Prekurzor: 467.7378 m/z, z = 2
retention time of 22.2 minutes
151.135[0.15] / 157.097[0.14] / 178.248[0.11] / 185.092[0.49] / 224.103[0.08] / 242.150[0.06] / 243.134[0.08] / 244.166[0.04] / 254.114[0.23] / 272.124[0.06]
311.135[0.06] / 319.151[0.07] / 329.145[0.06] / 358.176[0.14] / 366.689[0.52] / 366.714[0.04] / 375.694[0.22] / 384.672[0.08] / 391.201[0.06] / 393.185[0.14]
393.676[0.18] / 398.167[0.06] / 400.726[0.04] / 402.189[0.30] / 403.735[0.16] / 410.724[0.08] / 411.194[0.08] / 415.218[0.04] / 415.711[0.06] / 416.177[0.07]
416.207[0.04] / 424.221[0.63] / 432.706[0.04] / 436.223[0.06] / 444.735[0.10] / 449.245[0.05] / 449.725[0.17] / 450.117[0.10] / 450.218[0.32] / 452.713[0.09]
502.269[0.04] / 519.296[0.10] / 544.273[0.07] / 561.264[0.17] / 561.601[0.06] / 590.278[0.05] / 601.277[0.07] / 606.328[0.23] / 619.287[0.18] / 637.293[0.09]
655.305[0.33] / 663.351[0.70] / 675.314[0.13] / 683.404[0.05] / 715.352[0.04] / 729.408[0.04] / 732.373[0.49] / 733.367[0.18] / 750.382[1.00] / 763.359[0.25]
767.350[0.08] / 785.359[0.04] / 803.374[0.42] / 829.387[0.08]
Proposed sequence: SPSGSKMQL
Posterior probability: 0.99
Modified residues: none
Elemental formula: C38H67N11O14S
Mass error: +2.2 ppm
Intensity explained: 64%
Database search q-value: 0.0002
Protein match: Mitotic spindle assembly checkpoint protein MAD1 (MAD1L1, Q9Y6D9)
Species: Homo sapiens
Observed mass: 933.461 Da
Residues whose order the peaks leave open: none
Peaks accounted for: 391.201 y3 | 519.296 y4 | 606.328 y5 | 663.351 y6 | 750.382 y7 | 375.694 y7(2+) | 424.221 y8(2+) | 185.092 b2 | 272.124 b3 | 329.145 b4 | 416.177 b5 | 544.273 b6 | 675.314 b7 | 803.374 b8 | 402.189 b8(2+) | 242.150 y2-H2O | 243.134 y2-NH3 | 502.269 y4-NH3 | 732.373 y7-H2O | 366.689 y7-H2O(2+) | 415.218 y8-H2O(2+) | 415.711 y8-NH3(2+) | 254.114 b3-H2O | 311.135 b4-H2O | 398.167 b5-H2O | 785.359 b8-H2O | 393.185 b8-H2O(2+) | 393.676 b8-NH3(2+) | 157.097 a2

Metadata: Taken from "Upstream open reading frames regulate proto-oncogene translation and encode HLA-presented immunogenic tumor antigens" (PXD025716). The sample was obtained from Homo sapiens. Experimental condition: material: CD34-enriched hematopoietic progenitor cells from mobilized blood; clinical group: benign (no hematological malignancy); extract: HLA class I peptides (W6/32 immunoaffinity); method: nano-LC-MS/MS, Orbitrap Fusion Lumos, CID, positive. Note that the peptides were measured with no protease digestion. Fragmentation: CID.